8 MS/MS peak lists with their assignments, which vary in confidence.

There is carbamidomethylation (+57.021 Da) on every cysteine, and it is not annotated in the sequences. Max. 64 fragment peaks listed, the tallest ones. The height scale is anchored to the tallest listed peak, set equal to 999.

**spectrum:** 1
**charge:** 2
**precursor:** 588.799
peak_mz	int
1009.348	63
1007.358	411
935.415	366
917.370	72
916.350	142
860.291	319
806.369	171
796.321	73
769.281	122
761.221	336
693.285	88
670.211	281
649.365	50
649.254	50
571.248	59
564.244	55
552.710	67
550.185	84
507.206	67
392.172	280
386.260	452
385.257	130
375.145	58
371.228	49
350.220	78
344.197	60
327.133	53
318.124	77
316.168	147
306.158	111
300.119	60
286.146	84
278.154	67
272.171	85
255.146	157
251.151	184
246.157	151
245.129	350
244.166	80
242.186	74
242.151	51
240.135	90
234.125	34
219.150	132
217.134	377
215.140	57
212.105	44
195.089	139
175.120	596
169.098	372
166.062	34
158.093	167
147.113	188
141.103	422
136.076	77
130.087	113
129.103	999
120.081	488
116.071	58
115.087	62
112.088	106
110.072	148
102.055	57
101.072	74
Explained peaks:
  102.055 E immonium
  112.088 R-NH3 immonium
  158.093 y1-NH3
  175.120 y1
  242.186 b2
  306.158 y2
  371.228 b3
  564.244 y4
  693.285 y5
  806.369 y6
  935.415 y7
Best candidate: IKEIEEEMR
Certainty: 99%

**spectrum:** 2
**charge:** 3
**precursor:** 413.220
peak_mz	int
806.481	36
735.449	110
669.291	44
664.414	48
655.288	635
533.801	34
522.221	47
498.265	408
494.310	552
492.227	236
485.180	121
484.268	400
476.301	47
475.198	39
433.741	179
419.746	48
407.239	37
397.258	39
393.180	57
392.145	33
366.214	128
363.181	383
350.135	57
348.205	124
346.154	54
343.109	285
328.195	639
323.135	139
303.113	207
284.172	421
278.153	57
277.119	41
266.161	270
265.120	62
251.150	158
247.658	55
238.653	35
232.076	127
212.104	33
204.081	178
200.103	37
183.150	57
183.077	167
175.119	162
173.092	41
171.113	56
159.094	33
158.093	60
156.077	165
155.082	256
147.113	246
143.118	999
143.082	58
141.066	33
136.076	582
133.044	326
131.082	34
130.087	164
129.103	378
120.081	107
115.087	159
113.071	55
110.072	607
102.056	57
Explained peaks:
  102.056 a1
  110.072 H immonium
  129.103 y1-H2O
  130.087 y1-NH3
  133.044 C(cam) immonium
  147.113 y1
  173.092 a2
  183.077 b2-H2O
  200.103 internal AAG
  247.658 y4 2+
  266.161 y2-H2O
  284.172 y2
  303.113 internal ACA
  343.109 b3-H2O
  348.205 internal PLH
  397.258 y3
  476.301 y4-H2O
  485.180 b5-H2O
  494.310 y4
  664.414 y6
  735.449 y7
  806.481 y8
Best candidate: EACAAAGIPLHK
Certainty: 90%

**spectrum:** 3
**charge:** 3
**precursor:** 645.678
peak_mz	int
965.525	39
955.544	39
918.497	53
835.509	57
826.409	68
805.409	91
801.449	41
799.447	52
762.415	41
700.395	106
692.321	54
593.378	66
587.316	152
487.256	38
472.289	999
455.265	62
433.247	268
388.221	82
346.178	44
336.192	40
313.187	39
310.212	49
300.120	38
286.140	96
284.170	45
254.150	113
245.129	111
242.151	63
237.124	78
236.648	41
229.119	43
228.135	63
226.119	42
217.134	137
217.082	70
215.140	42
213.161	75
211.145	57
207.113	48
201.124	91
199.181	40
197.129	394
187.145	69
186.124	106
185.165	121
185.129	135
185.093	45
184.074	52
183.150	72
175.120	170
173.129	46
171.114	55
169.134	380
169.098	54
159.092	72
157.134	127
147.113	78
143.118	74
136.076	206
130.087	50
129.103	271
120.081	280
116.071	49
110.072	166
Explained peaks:
  136.076 Y immonium
  175.120 y1
  228.135 y4-NH3 2+
  236.648 y4 2+
  286.140 b3
  300.120 internal DPS
  455.265 y4-NH3
  472.289 y4
  587.316 y5
  692.321 b6
  700.395 y6
  801.449 y7
  805.409 b7
  918.497 b8
Best candidate: GDIYKDLLTDTIDPSIR
Certainty: 90%

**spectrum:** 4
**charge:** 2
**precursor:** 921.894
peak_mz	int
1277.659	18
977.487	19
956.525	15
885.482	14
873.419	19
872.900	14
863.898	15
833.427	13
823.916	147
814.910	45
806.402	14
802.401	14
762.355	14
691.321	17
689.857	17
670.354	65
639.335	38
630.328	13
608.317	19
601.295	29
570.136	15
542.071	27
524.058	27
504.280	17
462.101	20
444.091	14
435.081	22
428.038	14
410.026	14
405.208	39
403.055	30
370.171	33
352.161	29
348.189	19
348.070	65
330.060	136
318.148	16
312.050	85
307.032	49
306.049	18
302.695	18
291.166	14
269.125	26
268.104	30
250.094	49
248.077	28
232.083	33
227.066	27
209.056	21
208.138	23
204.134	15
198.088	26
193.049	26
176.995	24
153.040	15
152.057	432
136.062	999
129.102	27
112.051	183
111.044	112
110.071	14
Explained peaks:
  110.071 H immonium
  129.102 y1-H2O
  198.088 b3-H3PO4
  204.134 y2
  269.125 b4-H3PO4
  291.166 y3
  348.189 y4
  370.171 b5-H3PO4
  405.208 y5
  504.280 y6
  639.335 y14-H3PO4 2+
  670.354 y8-H3PO4
  689.857 y15-H3PO4 2+
  691.321 b8-H3PO4
  762.355 b9-H3PO4
  872.900 prec-H3PO4 2+
  885.482 y10-H3PO4
  956.525 y11-H3PO4
  977.487 b11-H3PO4
  1277.659 y14-H3PO4
Best candidate: T[Phospho]GGATPSHASKPS[Phospho]VGGSGK
Certainty: 80%

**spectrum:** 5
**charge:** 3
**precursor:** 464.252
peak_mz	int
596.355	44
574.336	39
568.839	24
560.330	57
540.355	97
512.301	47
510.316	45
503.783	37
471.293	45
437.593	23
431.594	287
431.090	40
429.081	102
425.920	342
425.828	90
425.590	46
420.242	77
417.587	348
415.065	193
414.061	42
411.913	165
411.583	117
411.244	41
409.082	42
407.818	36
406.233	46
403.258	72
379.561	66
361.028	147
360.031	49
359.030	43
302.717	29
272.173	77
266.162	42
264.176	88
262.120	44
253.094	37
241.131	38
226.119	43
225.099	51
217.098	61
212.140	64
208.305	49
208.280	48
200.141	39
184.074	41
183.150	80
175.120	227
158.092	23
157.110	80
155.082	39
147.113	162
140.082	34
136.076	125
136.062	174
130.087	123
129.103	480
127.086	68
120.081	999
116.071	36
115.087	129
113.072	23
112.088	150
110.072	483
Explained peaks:
  112.088 R-NH3 immonium
  127.086 b2-NH3 2+
  157.110 y1-H2O
  158.092 y1-NH3
  175.120 y1
  264.176 b4 2+
  272.173 y2
  411.244 y3-NH3
  431.594 prec-H3PO4 3+
  510.316 b4-NH3
  512.301 y4-NH3
  568.839 y10-H3PO4 2+
Best candidate: RITRPAS[Phospho]TRPR
Certainty: 50%
Other contenders: RITRPAST[Phospho]RPR - 35%

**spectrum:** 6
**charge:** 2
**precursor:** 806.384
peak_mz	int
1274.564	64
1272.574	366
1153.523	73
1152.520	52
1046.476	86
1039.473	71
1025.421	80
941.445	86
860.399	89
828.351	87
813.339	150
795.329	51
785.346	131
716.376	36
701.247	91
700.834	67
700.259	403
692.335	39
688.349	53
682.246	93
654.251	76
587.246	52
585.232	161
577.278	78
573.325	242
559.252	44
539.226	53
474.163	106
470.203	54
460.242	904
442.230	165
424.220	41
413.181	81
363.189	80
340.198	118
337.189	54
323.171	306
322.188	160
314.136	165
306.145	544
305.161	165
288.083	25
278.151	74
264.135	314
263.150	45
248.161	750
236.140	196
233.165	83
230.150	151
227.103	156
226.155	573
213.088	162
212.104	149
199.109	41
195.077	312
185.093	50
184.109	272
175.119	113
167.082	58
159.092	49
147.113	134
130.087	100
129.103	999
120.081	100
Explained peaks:
  129.103 y1-H2O
  130.087 y1-NH3
  147.113 y1
  159.092 W immonium
  184.109 a2
  185.093 internal PD-CO
  195.077 b2-NH3
  199.109 internal PE-CO
  212.104 b2
  213.088 internal PD
  226.155 internal PK
  227.103 internal PE
  230.150 y2-H2O
  248.161 y2
  288.083 internal GDD
  314.136 internal PDT
  322.188 b3-H2O
  323.171 b3-NH3
  340.198 b3
  363.189 y3
  413.181 internal PEW
  442.230 y4-H2O
  460.242 y4
  470.203 internal PEWG
  474.163 internal WGDD
  573.325 y5
  585.232 internal PEWGD
  688.349 y6
  692.335 y12-NH3 2+
  700.259 internal PEWGDD
  700.834 y12 2+
  860.399 y8
  1046.476 y9
  1152.520 b10
  1153.523 b10 isotope
  1272.574 y11
Best candidate: NPKPEWGDDIPDTK
Certainty: 99%

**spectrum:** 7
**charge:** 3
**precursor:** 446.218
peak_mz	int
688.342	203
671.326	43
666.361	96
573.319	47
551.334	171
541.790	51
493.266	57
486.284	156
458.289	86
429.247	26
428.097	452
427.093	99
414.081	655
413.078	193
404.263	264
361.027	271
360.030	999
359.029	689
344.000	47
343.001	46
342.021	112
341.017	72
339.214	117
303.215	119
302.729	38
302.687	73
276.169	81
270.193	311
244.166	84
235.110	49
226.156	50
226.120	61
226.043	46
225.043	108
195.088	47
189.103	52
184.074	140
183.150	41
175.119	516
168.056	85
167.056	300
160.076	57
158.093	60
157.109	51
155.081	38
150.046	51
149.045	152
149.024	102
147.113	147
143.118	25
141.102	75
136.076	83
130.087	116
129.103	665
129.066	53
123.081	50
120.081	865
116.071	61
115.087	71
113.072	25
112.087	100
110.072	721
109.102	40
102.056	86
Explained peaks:
  112.087 R-NH3 immonium
  120.081 F immonium
  157.109 y1-H2O
  158.093 y1-NH3
  175.119 y1
  270.193 b2
  276.169 y4 2+
  303.215 y2
  339.214 b3-H3PO4
  404.263 y3
  486.284 b4-H3PO4
  541.790 y9-H3PO4 2+
  551.334 y4
  573.319 b5-H3PO4
  666.361 y5
  688.342 b6-H3PO4
Best candidate: RLS[Phospho]FSDFTKR
Certainty: 90%
Other contenders: RLSFS[Phospho]DFTKR - 10%

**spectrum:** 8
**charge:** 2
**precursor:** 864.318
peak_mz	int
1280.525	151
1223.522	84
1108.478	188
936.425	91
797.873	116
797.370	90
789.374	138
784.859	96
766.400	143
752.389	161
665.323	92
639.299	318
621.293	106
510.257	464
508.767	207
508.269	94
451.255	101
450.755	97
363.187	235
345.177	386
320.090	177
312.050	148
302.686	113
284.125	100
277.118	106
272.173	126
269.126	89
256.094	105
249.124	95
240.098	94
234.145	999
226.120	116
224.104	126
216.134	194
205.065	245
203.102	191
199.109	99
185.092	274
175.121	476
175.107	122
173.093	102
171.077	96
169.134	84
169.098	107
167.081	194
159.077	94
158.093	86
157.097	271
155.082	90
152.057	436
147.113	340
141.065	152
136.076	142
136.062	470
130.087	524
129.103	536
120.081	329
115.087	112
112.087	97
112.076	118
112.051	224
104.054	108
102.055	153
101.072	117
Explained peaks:
  102.055 E immonium
  104.054 M immonium
  120.081 F immonium
  129.103 y1-H2O
  130.087 y1-NH3
  147.113 y1
  175.107 a2
  185.092 b2-H2O
  203.102 b2
  205.065 internal M[Oxidation]G
  216.134 y2-H2O
  234.145 y2
  249.124 internal EF-CO
  277.118 internal EF
  320.090 internal M[Oxidation]GD
  345.177 y3-H2O
  363.187 y3
  510.257 y4
  621.293 y5-H2O
  639.299 y5
  752.389 y6
  936.425 y8-H3PO4
  1108.478 y10-H3PO4
  1280.525 y12-H3PO4
Best candidate: TTM[Oxidation]GDGDS[Phospho]DIEFESK
Certainty: 99%

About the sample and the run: Sample organism: Neurospora crassa. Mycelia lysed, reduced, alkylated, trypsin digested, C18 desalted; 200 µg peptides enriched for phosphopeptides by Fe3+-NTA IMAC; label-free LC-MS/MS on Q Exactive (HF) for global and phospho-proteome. Protein cleavage by trypsin.